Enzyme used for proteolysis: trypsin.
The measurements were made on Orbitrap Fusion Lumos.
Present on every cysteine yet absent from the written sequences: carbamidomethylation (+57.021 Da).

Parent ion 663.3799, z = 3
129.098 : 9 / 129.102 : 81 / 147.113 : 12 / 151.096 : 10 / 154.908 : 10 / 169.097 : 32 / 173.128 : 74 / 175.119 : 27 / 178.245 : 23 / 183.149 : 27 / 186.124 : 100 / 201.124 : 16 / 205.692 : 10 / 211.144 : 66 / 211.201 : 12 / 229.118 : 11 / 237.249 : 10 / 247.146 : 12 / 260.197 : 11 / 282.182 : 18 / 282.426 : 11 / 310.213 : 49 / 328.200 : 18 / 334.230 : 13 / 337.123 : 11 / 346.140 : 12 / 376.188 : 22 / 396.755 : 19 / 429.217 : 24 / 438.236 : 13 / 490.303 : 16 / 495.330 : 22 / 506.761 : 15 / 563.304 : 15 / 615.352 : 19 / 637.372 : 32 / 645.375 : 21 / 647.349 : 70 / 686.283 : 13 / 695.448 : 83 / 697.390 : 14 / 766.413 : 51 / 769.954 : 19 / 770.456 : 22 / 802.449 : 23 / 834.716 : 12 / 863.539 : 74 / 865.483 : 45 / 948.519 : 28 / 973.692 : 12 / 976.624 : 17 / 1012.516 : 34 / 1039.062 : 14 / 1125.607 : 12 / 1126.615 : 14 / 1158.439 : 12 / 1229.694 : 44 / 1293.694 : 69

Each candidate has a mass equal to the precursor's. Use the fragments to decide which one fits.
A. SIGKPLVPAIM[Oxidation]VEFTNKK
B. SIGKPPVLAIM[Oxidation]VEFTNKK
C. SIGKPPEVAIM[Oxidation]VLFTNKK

A (SIGKPLVPAIM[Oxidation]VEFTNKK).

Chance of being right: 99%
Matched peaks: 129.102 = y1-H2O+, 147.113 = y1+, 169.097 = internal PA, 173.128 = a2+, 183.149 = internal PL-CO, 186.124 = internal GK, 201.124 = b2+, 211.144 = internal PL, 229.118 = internal VE, 282.182 = internal PAI, 310.213 = internal PLV, 376.188 = internal VEF, 396.755 = b8++, 429.217 = internal PAIM[Oxidation], 490.303 = y4+, 506.761 = y8++, 563.304 = y9++, 615.352 = y11-CH4SO++, 637.372 = y5+, 647.349 = y11++, 695.448 = b7+, 766.413 = y6+, 863.539 = b9+, 865.483 = y7+, 948.519 = y8-CH4SO+, 976.624 = b10+, 1012.516 = y8+, 1125.607 = y9+, 1126.615 = y9+ isotope, 1229.694 = y11-CH4SO+, 1293.694 = y11+